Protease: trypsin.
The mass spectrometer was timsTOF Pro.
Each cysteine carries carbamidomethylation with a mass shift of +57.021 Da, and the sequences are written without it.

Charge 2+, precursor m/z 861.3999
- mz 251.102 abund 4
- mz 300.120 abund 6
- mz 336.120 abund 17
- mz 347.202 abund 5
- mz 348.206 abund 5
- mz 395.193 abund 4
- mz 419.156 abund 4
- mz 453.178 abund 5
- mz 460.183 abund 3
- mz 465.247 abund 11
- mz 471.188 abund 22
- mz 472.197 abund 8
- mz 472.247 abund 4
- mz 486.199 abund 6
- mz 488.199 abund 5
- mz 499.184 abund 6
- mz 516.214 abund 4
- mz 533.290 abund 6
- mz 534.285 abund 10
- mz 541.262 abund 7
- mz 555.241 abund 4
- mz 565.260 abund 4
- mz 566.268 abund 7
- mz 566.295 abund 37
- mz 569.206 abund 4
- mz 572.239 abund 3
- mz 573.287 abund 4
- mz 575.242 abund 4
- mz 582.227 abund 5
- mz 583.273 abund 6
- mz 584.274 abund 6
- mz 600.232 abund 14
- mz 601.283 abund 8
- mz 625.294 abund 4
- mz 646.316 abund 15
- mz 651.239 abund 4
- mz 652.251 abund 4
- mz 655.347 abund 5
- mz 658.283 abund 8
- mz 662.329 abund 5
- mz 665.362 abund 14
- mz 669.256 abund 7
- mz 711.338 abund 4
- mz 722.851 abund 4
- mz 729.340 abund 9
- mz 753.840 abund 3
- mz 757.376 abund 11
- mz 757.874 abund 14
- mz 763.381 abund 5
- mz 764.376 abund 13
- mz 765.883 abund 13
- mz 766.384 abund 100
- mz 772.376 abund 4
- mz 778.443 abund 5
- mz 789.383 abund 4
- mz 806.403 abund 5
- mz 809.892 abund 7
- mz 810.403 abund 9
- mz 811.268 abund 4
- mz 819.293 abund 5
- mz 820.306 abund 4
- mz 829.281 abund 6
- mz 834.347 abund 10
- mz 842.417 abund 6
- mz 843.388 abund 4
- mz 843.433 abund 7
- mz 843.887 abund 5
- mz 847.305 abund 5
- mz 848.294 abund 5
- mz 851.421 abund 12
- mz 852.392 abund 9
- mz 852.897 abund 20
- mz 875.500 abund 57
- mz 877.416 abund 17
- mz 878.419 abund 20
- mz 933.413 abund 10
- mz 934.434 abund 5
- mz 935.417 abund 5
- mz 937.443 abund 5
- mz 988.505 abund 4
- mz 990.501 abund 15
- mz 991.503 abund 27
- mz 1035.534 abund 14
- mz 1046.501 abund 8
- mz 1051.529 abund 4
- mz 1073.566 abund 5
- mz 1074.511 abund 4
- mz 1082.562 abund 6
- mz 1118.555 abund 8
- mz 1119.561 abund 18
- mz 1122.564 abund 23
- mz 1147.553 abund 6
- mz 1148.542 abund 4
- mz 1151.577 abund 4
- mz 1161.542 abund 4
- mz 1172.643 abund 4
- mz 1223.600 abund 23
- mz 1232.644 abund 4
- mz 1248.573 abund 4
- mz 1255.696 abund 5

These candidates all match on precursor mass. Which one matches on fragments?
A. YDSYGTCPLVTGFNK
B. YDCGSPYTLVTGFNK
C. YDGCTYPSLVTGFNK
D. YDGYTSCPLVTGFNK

YDGYTSCPLVTGFNK, labeled D.

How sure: 99%
Identified fragments:
251.10  a2
336.12  b3
465.25  y4
471.19  a4
499.18  b4
566.30  y5
572.24  a5
582.23  b5-H2O
600.23  b5
665.36  y6
669.26  b6-H2O
778.44  y7
829.28  b7-H2O
852.39  p-H2O^2
875.50  y8
1035.53  y9
1122.56  y10
Looks chimeric with: TSPDSLQLNTEWTAR/2 at m/z 859.92, with b5 488.20, b6 601.28, y5 662.33, b7 729.34, y7 877.42, y8 990.50, y9 1118.56